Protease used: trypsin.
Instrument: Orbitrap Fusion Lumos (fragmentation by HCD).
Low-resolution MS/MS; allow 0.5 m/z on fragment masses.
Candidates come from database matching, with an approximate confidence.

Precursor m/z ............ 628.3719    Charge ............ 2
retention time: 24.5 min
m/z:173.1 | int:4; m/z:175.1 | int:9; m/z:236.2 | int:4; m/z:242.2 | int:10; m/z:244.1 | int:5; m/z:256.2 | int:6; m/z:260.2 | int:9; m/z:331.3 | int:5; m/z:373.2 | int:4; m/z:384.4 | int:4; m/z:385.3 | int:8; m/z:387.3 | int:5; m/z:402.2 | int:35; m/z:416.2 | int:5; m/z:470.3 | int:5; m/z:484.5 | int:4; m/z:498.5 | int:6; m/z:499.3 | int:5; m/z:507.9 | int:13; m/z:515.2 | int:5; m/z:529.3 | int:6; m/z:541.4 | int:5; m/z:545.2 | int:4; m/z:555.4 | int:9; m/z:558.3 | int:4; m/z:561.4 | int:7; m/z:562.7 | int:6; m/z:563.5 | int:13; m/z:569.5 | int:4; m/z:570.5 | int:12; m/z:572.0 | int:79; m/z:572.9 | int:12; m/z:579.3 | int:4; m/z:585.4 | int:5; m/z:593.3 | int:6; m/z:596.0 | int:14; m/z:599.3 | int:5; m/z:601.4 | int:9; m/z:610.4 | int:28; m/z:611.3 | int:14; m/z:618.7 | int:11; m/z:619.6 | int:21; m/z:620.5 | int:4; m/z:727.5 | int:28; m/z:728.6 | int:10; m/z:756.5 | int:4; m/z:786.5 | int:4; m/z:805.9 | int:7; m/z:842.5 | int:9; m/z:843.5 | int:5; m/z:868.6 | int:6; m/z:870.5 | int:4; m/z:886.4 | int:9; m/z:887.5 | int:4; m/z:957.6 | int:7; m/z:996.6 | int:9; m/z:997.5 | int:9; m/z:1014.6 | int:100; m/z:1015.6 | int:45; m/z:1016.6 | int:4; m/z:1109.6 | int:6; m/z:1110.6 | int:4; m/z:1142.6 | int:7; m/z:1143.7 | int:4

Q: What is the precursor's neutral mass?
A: 1254.729 Da = 2 × (m/z − 1.00728).

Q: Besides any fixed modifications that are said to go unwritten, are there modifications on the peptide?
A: Modifications to report: none.

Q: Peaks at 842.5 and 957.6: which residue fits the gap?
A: The match is aspartate (D): gap 115.1, residue mass 115.0.

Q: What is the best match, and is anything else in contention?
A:
#1 IKGDDTRPLLK - 99%

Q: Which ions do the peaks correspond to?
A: y_2 +LK (260.2) | y_3 +L (373.2) | y_4 +P (470.3) | y_6 +TR (727.5) | y_7 +D (842.5) | y_8 +D (957.6) | y_9 +G (1014.6) | y_9²⁺ (507.9) | y_10 +K (1142.6) | y_10²⁺ (572.0) | b_2 +IK (242.2) | b_5 +GDD (529.3) | b_7 +TR (786.5) | b_9 +PL (996.6) | b_10 +L (1109.6) | b_10²⁺ (555.4) | y_9-NH3 (997.5) | parent-H2O²⁺ (619.6) | y_6 iso1 (728.6) | y_7 iso1 (843.5) | y_9 iso1 (1015.6) | b_10 iso1 (1110.6) | y_10 iso1 (1143.7)

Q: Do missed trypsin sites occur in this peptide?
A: 1 in total, after K2.